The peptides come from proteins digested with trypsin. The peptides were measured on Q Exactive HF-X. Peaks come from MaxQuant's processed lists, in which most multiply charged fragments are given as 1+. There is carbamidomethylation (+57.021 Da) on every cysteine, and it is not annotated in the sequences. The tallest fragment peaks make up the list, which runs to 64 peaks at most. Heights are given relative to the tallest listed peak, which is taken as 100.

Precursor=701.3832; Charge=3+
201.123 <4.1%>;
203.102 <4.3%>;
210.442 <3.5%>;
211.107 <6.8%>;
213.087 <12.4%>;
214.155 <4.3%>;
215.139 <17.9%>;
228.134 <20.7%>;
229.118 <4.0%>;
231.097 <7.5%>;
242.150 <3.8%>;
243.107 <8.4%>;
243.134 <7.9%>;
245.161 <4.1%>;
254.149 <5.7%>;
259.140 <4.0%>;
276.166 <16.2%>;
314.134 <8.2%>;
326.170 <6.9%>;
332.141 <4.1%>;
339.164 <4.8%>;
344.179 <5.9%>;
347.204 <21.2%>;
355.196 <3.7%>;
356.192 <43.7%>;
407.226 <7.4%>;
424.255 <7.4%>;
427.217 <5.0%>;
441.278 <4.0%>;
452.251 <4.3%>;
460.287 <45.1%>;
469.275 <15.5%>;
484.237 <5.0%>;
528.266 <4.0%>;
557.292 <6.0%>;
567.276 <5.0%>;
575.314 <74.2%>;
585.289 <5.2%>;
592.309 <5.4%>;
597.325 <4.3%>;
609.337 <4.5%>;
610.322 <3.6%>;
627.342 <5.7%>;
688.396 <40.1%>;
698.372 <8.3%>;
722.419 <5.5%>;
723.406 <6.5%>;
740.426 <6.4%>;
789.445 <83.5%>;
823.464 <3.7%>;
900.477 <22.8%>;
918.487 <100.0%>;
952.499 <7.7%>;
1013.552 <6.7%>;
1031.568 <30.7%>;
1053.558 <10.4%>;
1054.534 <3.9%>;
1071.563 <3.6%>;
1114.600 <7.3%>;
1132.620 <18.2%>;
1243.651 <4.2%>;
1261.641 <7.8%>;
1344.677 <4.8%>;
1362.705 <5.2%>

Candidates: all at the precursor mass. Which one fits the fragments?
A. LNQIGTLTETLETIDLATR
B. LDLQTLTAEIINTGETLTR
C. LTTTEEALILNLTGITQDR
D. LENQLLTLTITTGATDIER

A: LNQIGTLTETLETIDLATR.

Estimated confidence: confident, 99%
Peak annotations:
y2+	276.166
y3+	347.204
y4+	460.287
y5+	575.314
y6+	688.396
y7+	789.445
y8+	918.487
y9+	1031.568
y10+	1132.620
y12+	1362.705
b2+	228.134
b3+	356.192
b4+	469.275
b6+	627.342
b7+	740.426
b10+	1071.563
y2-NH3+	259.140
y8-H2O+	900.477
y9-H2O+	1013.552
y10-H2O+	1114.600
y11-H2O+	1243.651
b2-NH3+	211.107
b3-NH3+	339.164
b4-NH3+	452.251
b6-H2O+	609.337
b6-NH3+	610.322
b7-H2O+	722.419
b7-NH3+	723.406
b8-H2O+	823.464
b9-H2O+	952.499
b10-H2O+	1053.558
b10-NH3+	1054.534
a4+	441.278
internal ID-CO	201.123
internal TE-CO	203.102
internal TE-H2O	213.087
internal QI-CO	214.155
internal TL	215.139
internal ID	229.118
internal TE	231.097
internal QI	242.150
internal NQ	243.107
internal LE	243.134
internal LTE-H2O	326.170
internal LTE	344.179